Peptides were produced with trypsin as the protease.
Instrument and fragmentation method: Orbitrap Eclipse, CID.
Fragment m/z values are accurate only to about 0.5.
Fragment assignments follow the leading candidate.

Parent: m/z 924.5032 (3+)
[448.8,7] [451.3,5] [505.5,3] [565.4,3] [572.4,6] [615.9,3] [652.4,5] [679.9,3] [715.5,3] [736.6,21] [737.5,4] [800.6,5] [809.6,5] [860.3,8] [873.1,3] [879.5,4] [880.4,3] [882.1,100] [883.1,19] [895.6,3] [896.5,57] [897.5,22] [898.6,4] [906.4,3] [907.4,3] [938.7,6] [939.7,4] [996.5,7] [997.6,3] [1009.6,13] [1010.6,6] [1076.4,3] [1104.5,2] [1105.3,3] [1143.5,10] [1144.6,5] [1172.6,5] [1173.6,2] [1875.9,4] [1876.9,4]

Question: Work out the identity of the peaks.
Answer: 448.8 = y5++, 451.3 = y1, 565.4 = y2, 652.4 = y3, 679.9 = b9++, 736.6 = b10++, 800.6 = b11++, 873.1 = b12-H2O++, 882.1 = b12++, 896.5 = y5, 897.5 = y5 13C, 938.7 = b13++, 996.5 = b6, 997.6 = b6 13C, 1009.6 = y6, 1010.6 = y6 13C, 1143.5 = b7, 1144.6 = b7 13C, 1172.6 = y7, 1173.6 = y7 13C, 1875.9 = b13, 1876.9 = b13 13C

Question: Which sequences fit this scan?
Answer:
1) [TMTpro]-TSQDFLFSQLQYLPFSNK[TMTpro] - 99%